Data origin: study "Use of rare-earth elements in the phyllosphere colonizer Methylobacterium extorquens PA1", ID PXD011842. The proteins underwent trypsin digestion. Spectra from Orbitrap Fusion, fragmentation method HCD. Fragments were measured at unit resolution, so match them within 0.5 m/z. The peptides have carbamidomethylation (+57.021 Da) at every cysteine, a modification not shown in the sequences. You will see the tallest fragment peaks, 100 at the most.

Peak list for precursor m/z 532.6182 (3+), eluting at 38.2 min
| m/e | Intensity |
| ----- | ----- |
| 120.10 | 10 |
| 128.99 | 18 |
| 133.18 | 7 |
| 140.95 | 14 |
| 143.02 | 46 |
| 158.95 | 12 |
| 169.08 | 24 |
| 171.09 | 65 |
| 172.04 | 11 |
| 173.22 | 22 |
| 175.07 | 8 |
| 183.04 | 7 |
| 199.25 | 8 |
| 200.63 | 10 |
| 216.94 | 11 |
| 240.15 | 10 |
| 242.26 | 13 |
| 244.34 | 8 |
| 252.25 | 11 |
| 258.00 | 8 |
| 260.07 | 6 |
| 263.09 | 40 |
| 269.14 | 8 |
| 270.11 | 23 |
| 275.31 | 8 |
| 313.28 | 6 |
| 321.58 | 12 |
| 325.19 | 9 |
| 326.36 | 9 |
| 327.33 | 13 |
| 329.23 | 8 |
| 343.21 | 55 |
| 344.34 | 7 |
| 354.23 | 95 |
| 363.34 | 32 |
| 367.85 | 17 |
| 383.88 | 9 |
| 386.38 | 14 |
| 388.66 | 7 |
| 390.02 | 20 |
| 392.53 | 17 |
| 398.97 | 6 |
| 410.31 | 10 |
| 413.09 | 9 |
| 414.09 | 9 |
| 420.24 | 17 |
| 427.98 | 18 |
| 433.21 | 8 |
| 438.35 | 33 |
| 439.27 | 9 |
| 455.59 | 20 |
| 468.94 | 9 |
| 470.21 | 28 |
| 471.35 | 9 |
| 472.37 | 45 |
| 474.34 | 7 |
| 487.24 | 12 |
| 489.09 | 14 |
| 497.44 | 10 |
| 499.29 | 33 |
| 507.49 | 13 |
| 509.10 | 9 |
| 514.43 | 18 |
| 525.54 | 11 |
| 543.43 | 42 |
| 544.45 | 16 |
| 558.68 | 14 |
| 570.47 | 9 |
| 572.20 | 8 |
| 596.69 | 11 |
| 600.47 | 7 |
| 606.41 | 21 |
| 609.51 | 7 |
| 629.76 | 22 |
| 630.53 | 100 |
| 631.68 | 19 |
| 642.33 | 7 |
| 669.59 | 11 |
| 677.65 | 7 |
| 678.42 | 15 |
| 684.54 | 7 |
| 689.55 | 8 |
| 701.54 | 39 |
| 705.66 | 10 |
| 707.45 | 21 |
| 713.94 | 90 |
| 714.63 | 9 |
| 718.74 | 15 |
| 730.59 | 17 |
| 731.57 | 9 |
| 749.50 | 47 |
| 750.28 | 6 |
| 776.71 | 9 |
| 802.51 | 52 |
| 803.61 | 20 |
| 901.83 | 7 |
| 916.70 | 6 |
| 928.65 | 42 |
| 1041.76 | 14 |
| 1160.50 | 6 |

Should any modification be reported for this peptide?
No, there is none to report.

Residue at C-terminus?
R = arginine.

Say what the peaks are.
630.53 y6 | 171.09 b2 | 343.21 y3 | 802.51 y8 | 472.37 y4 | 543.43 y5 | 701.54 y7 | 629.76 y13²⁺ | 803.61 y8 isotope | 631.68 y6 isotope | 544.45 y5 isotope | 175.07 y1 | 684.54 y7-NH3 | 1160.50 y12

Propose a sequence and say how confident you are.
VAPAPTASVTASAEPAR (prob. 99%)

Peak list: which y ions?
y1, y3, y4, y5, y6, y7, y8, y12 and y13.

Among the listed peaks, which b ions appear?
b2.